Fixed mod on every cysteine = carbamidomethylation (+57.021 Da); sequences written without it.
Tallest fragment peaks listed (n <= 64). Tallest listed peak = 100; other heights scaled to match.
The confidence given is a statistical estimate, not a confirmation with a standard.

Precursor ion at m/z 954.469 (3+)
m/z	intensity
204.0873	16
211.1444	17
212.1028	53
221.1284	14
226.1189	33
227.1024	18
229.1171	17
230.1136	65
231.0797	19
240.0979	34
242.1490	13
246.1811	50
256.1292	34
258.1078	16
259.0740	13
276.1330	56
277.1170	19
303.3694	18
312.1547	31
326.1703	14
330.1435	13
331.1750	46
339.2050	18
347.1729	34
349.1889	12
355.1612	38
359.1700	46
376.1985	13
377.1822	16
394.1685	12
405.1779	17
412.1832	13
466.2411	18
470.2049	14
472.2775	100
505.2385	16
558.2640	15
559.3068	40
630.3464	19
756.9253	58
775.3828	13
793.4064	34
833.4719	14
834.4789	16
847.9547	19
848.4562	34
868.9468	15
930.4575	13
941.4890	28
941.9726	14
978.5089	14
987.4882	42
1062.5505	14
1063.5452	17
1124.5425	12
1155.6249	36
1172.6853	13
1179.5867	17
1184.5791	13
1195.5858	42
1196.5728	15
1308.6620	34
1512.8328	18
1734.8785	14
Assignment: AGTFQAFEQFGQQLLAHGHYASPEVK 99%
Formula: C131H189N35O38
Intensity explained: 47%
Backbone bonds with an ion: 15 of 25
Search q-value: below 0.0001
Protein: Spectrin alpha, non-erythrocytic 1 (SPTAN1, A0ABI8AFI9)
Residues: 1392-1417
Measured neutral mass: 2860.385 Da
Labelled peaks:
212.1028: b3-H2O
230.1136: b3
246.1811: y2
256.1292: internal ASP
326.1703: internal PEV
347.1729: internal FQA
349.1889: a4
359.1700: b4-H2O
377.1822: b4
405.1779: internal FEQ
472.2775: y4
505.2385: b5
558.2640: b6-H2O
559.3068: y5
630.3464: y6
793.4064: y7
930.4575: y8
941.4890: y17 2+
987.4882: y9
1124.5425: y10
1195.5858: y11
1308.6620: y12
1734.8785: y16

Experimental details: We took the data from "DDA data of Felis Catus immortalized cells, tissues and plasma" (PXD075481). Source species: Felis catus. Sample conditions: material: brain tissue; health: healthy. The peptides result from digestion with trypsin. Which instrument and fragmentation? Q Exactive HF and HCD.